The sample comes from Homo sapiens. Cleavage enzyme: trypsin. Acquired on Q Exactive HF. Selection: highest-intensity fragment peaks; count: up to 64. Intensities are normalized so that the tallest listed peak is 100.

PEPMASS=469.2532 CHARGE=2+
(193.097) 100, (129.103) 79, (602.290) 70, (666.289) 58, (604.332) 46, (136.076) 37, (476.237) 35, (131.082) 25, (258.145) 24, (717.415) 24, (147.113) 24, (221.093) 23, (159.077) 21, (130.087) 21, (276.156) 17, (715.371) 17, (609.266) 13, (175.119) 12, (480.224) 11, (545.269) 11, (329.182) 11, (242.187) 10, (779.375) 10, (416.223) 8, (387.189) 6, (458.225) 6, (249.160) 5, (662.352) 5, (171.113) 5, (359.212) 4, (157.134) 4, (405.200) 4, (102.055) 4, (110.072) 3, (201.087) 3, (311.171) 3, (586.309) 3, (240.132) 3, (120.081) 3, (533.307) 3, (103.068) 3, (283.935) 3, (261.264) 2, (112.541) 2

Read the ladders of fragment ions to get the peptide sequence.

The uncharged mass of the precursor at m/z 469.2532 (2+) is 936.492 Da.

Here is the y series, read from the C-terminus and starting from water plus a proton (19.018):
y1 147.113: +128.095 = K
y2 276.156: +129.043 = E
y3 405.200: +129.044 = E
y4 476.237: +71.037 = A
y5 604.332: +128.095 = K
y6 717.415: +113.083 = L/I
Remainder from the last y ion to MH+: 220.08 = a gap consistent with G + Y

Reading from the N-terminal end, the b series starts at a proton (1.007):
b2 221.093: +220.086 = a gap consistent with G + Y
b ion 533.307: +312.214 = maybe R + R
b ion 662.352: +129.045 = E
How far from the last b ion to MH+ minus water? 257.14 = a gap consistent with E + K, or R + T

Putting the steps together: [220.086]LKAEEK. This is not a full sequence. Read L as L or I.

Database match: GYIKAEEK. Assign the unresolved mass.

Gap 220.086 -> GY (220.085)
Peptide mass: 936.492 Da (calculated).

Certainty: firm
Peak labels: y(1) +K (147.11), y(2) +E (276.16), y(3) +E (405.20), y(4) +A (476.24), y(5) +K (604.33), y(6) +I (717.42), y(6)++ (359.21), b(2) +GY (221.09), b(5) +IKA (533.31), b(6) +E (662.35), y(1)-H2O (129.10), y(1)-NH3 (130.09), y(2)-H2O (258.15), y(3)-H2O (387.19), y(4)-H2O (458.23), a(2) (193.10), int(AE) (201.09), int(IK) (242.19), int(KAE-H2O) (311.17), int(KAE) (329.18), immonium E (102.06), immonium Y (136.08)